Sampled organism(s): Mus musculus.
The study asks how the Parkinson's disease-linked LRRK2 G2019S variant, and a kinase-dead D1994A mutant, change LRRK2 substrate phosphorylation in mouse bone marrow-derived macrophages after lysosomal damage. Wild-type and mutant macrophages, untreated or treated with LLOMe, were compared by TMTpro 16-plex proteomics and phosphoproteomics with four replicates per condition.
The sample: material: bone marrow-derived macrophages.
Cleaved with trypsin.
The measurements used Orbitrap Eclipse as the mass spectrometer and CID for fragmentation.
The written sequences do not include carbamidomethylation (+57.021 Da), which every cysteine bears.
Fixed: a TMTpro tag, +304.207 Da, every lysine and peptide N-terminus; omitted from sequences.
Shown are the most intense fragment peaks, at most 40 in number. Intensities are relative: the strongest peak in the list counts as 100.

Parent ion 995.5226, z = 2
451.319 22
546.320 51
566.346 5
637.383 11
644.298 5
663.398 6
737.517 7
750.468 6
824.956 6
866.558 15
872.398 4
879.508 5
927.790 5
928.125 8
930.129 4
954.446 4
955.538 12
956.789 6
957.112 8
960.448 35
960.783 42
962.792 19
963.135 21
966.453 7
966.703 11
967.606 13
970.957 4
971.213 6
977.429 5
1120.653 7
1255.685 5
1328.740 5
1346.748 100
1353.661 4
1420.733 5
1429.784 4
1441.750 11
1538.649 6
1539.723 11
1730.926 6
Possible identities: {"SAT(+79.97)PEIQEIADK": "moderate", "S(+79.97)ATPEIQEIADK": "very low"}
Same sequence; the site is what is uncertain.
Protein's organism: Mus musculus; Observed mass: 1989.031 Da
What each peak is (best match):
451.319 22 y1
546.320 51 b3-98
566.346 5 y2
637.383 11 y3
644.298 5 b3
663.398 6 n/a
737.517 7 n/a
750.468 6 y4
824.956 6 n/a
866.558 15 n/a
872.398 4 n/a
879.508 5 y5
927.790 5 n/a
928.125 8 n/a
930.129 4 n/a
954.446 4 n/a
955.538 12 n/a
956.789 6 n/a
957.112 8 n/a
960.448 35 n/a
960.783 42 n/a
962.792 19 n/a
963.135 21 n/a
966.453 7 n/a
966.703 11 n/a
967.606 13 n/a
970.957 4 n/a
971.213 6 n/a
977.429 5 n/a
1120.653 7 y7
1255.685 5 b9-98
1328.740 5 y9-18
1346.748 100 y9
1353.661 4 b9
1420.733 5 n/a
1429.784 4 y10-98
1441.750 11 b11-98
1538.649 6 n/a
1539.723 11 b11
1730.926 6 n/a